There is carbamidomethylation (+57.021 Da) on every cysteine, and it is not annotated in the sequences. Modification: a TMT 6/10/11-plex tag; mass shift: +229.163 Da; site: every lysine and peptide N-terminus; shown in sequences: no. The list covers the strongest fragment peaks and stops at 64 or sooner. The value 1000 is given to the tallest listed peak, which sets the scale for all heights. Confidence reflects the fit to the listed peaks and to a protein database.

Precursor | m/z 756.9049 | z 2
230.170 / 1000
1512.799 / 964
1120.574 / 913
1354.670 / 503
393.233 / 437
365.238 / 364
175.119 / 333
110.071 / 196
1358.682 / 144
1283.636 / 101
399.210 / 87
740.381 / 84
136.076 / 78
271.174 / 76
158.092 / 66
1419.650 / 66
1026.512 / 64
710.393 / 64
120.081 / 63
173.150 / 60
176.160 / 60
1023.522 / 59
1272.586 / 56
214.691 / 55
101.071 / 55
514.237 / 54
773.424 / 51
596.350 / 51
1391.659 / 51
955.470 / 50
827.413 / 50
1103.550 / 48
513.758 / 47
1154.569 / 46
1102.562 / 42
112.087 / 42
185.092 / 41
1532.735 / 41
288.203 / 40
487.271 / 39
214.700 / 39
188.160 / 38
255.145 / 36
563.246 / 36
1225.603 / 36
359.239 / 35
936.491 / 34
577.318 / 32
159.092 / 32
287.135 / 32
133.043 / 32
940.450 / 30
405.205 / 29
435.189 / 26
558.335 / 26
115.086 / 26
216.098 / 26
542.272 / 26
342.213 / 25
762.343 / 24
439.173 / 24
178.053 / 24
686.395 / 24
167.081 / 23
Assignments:
- y1 +R, 175.12
- y2 +L, 288.20
- y3 +A, 359.24
- y5 +AQ, 558.34
- y6 +Q, 686.40
- y7 +S, 773.42
- y8 +Y, 936.49
- y9 +S, 1023.52
- y10 +P, 1120.57
- b1 +Y, 393.23
- b3 +PS, 577.32
- b4 +Y, 740.38
- b5 +S, 827.41
- b6 +Q, 955.47
- b7 +A, 1026.51
- b8 +Q, 1154.57
- b9 +A, 1225.60
- y1-17, 158.09
- y2-17, 271.17
- y3-17, 342.21
- y10-18, 1102.56
- y10-17, 1103.55
- a1, 365.24
- prec, 1512.80
- int. PS-18, 167.08
- int. PS, 185.09
- int. SQ, 216.10
- int. SQA, 287.14
- int. PSYS, 435.19
- int. PSYSQ, 563.25
- imm. Q, 101.07
- imm. R-17, 112.09
- imm. Y, 136.08
- cleaved tag, 230.17
Peptide candidates:
1. YPSYSQAQALR - 99%
Share of listed intensity explained: 72%
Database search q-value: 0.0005
Source protein: Bifunctional peptidase and (3S)-lysyl hydroxylase JMJD7 (JMJD7, P0C870)
Position in protein: 250-260
Neutral mass: 1511.795 Da

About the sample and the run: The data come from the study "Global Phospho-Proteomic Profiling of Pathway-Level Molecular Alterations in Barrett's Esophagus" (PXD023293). The sample under study is from Homo sapiens. Proteolysis: trypsin. Spectra were acquired on Q Exactive HF-X. The peak lists were processed by MaxQuant, which moves fragments of known charge to their 1+ m/z.